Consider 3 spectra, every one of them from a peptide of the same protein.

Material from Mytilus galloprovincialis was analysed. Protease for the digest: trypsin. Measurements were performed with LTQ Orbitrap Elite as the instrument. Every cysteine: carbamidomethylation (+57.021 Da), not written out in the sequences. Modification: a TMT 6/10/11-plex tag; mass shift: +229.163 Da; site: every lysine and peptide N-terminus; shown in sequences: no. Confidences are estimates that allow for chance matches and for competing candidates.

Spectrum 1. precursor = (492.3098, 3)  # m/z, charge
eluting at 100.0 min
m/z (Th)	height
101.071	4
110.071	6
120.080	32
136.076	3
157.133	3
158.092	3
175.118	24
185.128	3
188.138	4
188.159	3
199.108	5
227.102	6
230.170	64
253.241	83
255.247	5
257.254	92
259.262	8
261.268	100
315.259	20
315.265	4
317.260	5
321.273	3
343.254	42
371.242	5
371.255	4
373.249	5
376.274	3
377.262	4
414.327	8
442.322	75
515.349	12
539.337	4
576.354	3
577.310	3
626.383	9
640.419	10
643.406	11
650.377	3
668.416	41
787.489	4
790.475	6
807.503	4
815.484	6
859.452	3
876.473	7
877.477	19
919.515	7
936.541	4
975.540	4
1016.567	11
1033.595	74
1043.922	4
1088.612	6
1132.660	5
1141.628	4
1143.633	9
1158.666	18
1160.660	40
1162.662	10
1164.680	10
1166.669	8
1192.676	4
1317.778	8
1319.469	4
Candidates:
1. LVPEFQKR (prob. 99%)
Assigned peaks: 175.12 (y1+), 807.50 (y4+), 936.54 (y5+), 1033.60 (y6+), 1132.66 (y7+), 343.25 (b1+), 442.32 (b2+), 668.42 (b4+), 815.48 (b5+), 158.09 (y1-NH3+), 515.35 (y2-NH3+), 643.41 (y3-NH3+), 790.48 (y4-NH3+), 919.52 (y5-NH3+), 1016.57 (y6-NH3+), 315.26 (a1+), 414.33 (a2+), 640.42 (a4+), 787.49 (a5+), 101.07 (immonium Q), 120.08 (immonium F), 230.17 (cleaved tag)

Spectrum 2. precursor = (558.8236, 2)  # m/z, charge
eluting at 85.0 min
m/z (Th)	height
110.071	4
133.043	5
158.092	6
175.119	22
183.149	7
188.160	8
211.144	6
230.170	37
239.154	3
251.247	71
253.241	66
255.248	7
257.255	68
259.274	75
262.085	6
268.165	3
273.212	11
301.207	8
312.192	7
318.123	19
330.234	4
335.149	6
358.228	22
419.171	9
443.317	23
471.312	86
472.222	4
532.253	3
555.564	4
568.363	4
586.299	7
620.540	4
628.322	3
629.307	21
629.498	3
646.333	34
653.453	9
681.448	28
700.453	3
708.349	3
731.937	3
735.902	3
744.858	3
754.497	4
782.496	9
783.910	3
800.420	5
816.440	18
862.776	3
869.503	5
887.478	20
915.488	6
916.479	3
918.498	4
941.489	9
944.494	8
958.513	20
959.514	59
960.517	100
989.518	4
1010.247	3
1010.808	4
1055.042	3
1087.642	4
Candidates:
1. AGLPLTCR (prob. 99%)
Assigned peaks: 175.12 (y1+), 335.15 (y2+), 646.33 (y5+), 816.44 (y7+), 301.21 (b1+), 358.23 (b2+), 471.31 (b3+), 568.36 (b4+), 681.45 (b5+), 782.50 (b6+), 158.09 (y1-NH3+), 318.12 (y2-NH3+), 419.17 (y3-NH3+), 532.25 (y4-NH3+), 628.32 (y5-H2O+), 629.31 (y5-NH3+), 273.21 (a1+), 330.23 (a2+), 443.32 (a3+), 653.45 (a5+), 754.50 (a6+), 268.17 (int GLP), 312.19 (int PLT), 472.22 (int PLTC), 133.04 (immonium C(cam)), 230.17 (cleaved tag)

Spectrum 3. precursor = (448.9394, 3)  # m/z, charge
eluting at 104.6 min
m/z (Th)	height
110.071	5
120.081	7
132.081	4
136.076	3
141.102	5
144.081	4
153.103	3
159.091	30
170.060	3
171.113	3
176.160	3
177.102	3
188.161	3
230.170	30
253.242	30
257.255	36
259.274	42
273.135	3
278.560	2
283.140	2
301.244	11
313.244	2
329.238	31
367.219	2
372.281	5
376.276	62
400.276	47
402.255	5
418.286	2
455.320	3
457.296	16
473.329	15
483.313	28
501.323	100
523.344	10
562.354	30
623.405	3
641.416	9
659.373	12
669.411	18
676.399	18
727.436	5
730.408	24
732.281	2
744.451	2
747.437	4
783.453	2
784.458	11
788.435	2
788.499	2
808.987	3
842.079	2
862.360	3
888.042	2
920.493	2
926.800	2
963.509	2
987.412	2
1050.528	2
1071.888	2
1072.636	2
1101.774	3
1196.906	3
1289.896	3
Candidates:
1. VATPANWK (prob. 99%)
Assigned peaks: 376.28 (y1+), 562.35 (y2+), 676.40 (y3+), 747.44 (y4+), 329.24 (b1+), 400.28 (b2+), 501.32 (b3+), 669.41 (b5+), 783.45 (b6+), 659.37 (y3-NH3+), 730.41 (y4-NH3+), 483.31 (b3-H2O+), 301.24 (a1+), 372.28 (a2+), 473.33 (a3+), 641.42 (a5+), 283.14 (int PAN), 159.09 (immonium W), 230.17 (cleaved tag)

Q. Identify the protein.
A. Peroxiredoxin 6, 1-Cys peroxiredoxin (MGAL_10B004040, A0A8B6FA66).

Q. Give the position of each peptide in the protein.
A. LVPEFQKR (63-70), AGLPLTCR (129-136), VATPANWK (179-186).

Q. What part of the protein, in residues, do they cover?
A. 24 of 227 residues, which is 11%.